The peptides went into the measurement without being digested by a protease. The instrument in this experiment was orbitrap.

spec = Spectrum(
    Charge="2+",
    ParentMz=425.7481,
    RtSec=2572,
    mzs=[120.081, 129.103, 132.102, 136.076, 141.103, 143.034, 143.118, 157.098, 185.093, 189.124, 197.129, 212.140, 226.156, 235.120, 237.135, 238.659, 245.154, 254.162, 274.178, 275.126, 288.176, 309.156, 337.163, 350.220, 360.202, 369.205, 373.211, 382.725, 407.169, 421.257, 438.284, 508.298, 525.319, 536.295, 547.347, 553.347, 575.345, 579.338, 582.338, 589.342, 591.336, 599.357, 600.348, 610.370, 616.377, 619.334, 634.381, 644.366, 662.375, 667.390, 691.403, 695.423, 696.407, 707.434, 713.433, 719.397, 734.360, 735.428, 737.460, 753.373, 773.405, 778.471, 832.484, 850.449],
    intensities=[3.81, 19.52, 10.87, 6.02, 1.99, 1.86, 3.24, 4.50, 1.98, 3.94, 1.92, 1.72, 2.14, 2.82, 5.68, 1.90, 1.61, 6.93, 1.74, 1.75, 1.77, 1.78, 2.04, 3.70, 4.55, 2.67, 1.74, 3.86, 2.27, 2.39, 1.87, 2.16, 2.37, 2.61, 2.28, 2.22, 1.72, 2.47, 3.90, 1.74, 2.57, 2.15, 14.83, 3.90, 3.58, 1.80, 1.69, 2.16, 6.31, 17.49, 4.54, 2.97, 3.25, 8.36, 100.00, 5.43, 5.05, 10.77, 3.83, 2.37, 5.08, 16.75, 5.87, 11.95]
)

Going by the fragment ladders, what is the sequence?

The 2+ precursor at m/z 425.7481 corresponds to a neutral mass of 849.482 Da.

y series | from C-terminus | start H2O + H+ (19.018):
y1 132.102: +113.084 = L/I
y2 189.124: +57.022 = G
y(n) 616.377: +427.253 = a gap, not read here
y(n) 713.433: +97.056 = P
From the end of the y ladder to the whole peptide (MH+): 137.06 = H

Reading from the N-terminal end, the b series starts at a proton (1.007):
b2 235.120: +234.113 = a mass that would fit A + Y, or F + S, or H + P
b(n) 575.345: +340.225 = a gap, not read here
b(n) 662.375: +87.030 = S
b(n) 719.397: +57.022 = G
Last b ion to whole peptide (MH+, less water): 113.08 = L/I

The steps fix HP[gap 340.225]SGL, where a mass stands for residues that they leave open. Read L as L or I.

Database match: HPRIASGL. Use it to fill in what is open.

340.225: RIA, 340.222 by calculation
Total: 849.482 Da calculated, 849.482 Da from the precursor.

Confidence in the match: confident
Annotated peaks: 713.43 -> y7 | 132.10 -> y1 | 254.16 -> int. PR | 662.38 -> b6 | 719.40 -> b7 | 360.20 -> b7^2 | 691.40 -> a7 | 189.12 -> y2 | 582.34 -> int. PRIASG | 616.38 -> y6 | 696.41 -> y7-NH3 | 695.42 -> y7-H2O | 235.12 -> b2 | 525.32 -> int. PRIAS | 547.35 -> a5 | 644.37 -> b6-H2O | 599.36 -> y6-NH3 | 438.28 -> int. PRIA | 288.18 -> b5^2 | 373.21 -> b3-H2O | 575.35 -> b5 | 634.38 -> a6